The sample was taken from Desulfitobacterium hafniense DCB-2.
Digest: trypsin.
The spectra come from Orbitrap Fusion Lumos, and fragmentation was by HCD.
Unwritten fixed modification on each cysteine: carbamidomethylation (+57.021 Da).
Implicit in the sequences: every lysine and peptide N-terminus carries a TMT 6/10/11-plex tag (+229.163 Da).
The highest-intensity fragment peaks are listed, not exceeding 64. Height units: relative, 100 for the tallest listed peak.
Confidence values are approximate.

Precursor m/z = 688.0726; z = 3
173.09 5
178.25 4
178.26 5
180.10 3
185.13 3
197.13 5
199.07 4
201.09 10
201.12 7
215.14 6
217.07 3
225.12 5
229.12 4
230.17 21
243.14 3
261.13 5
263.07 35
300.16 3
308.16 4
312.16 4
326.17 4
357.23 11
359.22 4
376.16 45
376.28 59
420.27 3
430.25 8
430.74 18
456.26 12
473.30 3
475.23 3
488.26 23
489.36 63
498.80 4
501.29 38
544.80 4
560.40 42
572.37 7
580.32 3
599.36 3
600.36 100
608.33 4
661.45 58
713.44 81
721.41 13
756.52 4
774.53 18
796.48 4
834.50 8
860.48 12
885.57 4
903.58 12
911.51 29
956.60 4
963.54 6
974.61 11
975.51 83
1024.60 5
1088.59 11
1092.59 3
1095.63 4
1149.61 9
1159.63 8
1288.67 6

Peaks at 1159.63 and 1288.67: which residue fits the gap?
The observed gap, 129.04, agrees with the residue mass of glutamate (E), 129.04.

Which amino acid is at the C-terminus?
Residue: lysine (K).

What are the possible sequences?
{"EAAVLM[+15.9949]DLAELTALK": "99%"}

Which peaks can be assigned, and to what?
{"173.09": "internal TA", "185.13": "internal LA", "197.13": "internal LT-H2O", "201.09": "internal AE", "201.12": "internal DL-CO", "215.14": "internal LT", "225.12": "internal EL-H2O", "229.12": "internal DL", "230.17": "intact tag", "243.14": "internal EL", "261.13": "internal LM[+15.9949]", "263.07": "internal M[+15.9949]D", "300.16": "internal DLA", "359.22": "b1", "376.16": "internal LM[+15.9949]D", "376.28": "y1", "430.25": "b2", "473.30": "a3", "475.23": "internal VLM[+15.9949]D", "489.36": "y2", "501.29": "b3", "560.40": "y3", "572.37": "a4", "600.36": "b4", "661.45": "y4", "713.44": "b5", "756.52": "y5-H2O", "774.53": "y5", "796.48": "b6-CH4SO", "860.48": "b6", "885.57": "y6-H2O", "903.58": "y6", "911.51": "b7-CH4SO", "956.60": "y7-H2O", "974.61": "y7", "975.51": "b7", "1024.60": "b8-CH4SO", "1088.59": "b8", "1095.63": "b9-CH4SO", "1159.63": "b9", "1288.67": "b10"}

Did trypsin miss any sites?
None.

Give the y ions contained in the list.
y1, y2, y3, y4, y5, y6 and y7.

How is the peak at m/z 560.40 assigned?
The signal at m/z 560.40 is annotated y3: the last 3 residues (ALK), charge 1+.